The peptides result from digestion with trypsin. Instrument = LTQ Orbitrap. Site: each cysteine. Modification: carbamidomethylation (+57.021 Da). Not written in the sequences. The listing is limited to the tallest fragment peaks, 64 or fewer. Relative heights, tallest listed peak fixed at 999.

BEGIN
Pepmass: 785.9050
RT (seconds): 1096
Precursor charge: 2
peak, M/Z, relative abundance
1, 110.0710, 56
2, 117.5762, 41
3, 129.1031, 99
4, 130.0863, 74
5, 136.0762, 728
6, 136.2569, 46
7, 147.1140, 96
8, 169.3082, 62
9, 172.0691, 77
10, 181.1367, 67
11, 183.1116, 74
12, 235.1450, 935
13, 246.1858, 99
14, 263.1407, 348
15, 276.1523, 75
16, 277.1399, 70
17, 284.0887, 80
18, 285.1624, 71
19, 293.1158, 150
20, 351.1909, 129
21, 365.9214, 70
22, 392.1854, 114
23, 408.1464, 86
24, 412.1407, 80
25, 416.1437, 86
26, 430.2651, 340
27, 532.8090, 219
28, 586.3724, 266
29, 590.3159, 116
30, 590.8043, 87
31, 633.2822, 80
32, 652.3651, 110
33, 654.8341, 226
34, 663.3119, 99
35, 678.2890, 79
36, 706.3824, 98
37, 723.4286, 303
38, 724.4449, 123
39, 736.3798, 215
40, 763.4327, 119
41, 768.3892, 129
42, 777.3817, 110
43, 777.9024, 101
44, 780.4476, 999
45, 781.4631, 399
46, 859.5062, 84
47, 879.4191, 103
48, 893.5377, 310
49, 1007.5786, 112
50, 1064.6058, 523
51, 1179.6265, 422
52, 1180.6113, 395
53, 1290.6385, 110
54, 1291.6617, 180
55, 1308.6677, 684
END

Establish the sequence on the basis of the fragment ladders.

With m/z 785.9050 and charge 2+, the precursor has a neutral mass of 1569.795 Da.

From a start of water plus a proton (19.018), the y ions read from the C-terminal end:
y1 147.1140: +128.0962 = K
y2 246.1858: +99.0718 = V
y4 430.2651: +184.0793 = a mass that would fit P + S
y5 586.3724: +156.1073 = R
y6 723.4286: +137.0562 = H
y7 780.4476: +57.0190 = G
y8 893.5377: +113.0901 = L/I
y9 1007.5786: +114.0409 = N
y10 1064.6058: +57.0272 = G
y11 1179.6265: +115.0207 = D
y12 1308.6677: +129.0412 = E
Gap between the last y ion and the whole peptide (MH+): 262.14 = a mass that would fit V + Y

The b series goes from the N-terminus, and its starting value is a proton (1.007):
b2 263.1407: +262.1334 = a mass that would fit V + Y
b3 392.1854: +129.0447 = E
b ion 678.2890: +286.1036 = a gap, left open

From these steps alone: <262.1334>EDGNLGHR<184.0793>VK. I and L are not distinguished.

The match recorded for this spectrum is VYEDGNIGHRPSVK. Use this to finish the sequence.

The gap of 262.1334 is VY, calculated 262.132.
The gap of 184.0793 is PS, calculated 184.085.
The peptide's calculated mass is 1569.790 Da.

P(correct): 0.99
Marked peaks: imm(H) at 110.0710; y1-H2O+ at 129.1031; y1-NH3+ at 130.0863; imm(Y) at 136.0762; y1+ at 147.1140; a2+ at 235.1450; y2+ at 246.1858; b2+ at 263.1407; int(YE) at 293.1158; int(GHR) at 351.1909; b3+ at 392.1854; int(EDGN) at 416.1437; y4+ at 430.2651; y10++ at 532.8090; y5+ at 586.3724; y11++ at 590.3159; y12++ at 654.8341; b12++ at 663.3119; b6+ at 678.2890; y6+ at 723.4286; y13++ at 736.3798; y7-NH3+ at 763.4327; precursor-NH3++ at 777.3817; y7+ at 780.4476; y8+ at 893.5377; y9+ at 1007.5786; y10+ at 1064.6058; y11+ at 1179.6265; y12-H2O+ at 1290.6385; y12-NH3+ at 1291.6617; y12+ at 1308.6677